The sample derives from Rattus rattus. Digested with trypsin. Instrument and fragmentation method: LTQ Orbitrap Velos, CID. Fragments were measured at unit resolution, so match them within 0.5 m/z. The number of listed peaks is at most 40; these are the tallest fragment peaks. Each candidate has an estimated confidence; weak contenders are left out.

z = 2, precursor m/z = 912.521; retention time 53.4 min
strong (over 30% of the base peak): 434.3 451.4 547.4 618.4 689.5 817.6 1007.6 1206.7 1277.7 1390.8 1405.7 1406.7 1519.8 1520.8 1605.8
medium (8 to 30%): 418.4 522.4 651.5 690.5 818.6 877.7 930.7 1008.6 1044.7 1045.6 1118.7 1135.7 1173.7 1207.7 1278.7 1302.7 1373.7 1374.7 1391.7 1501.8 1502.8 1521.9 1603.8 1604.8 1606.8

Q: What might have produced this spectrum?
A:
1. [iTRAQ8plex]-ELAAQLNEEAK[iTRAQ8plex] (confident)

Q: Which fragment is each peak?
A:
| m/z | ion |
|---|---|
| 451.4 | y1 |
| 522.4 | y2 |
| 651.5 | y3 |
| 1007.6 | y6 |
| 1135.7 | y7 |
| 1206.7 | y8 |
| 1277.7 | y9 |
| 1390.8 | y10 |
| 434.3 | b1 |
| 547.4 | b2 |
| 618.4 | b3 |
| 689.5 | b4 |
| 817.6 | b5 |
| 930.7 | b6 |
| 1044.7 | b7 |
| 1173.7 | b8 |
| 1302.7 | b9 |
| 1373.7 | b10 |
| 1118.7 | y7-17 |
| 690.5 | b4 M+1 |
| 818.6 | b5 M+1 |
| 1008.6 | y6 M+1 |
| 1045.6 | b7 M+1 |
| 1207.7 | y8 M+1 |
| 1278.7 | y9 M+1 |
| 1374.7 | b10 M+1 |
| 1391.7 | y10 M+1 |

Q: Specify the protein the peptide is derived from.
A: FACT complex subunit (Supt16h, D4A4J0, Rattus norvegicus), residues 480 to 490.

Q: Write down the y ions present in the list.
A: y1, y2, y3, y6, y7, y8, y9 and y10.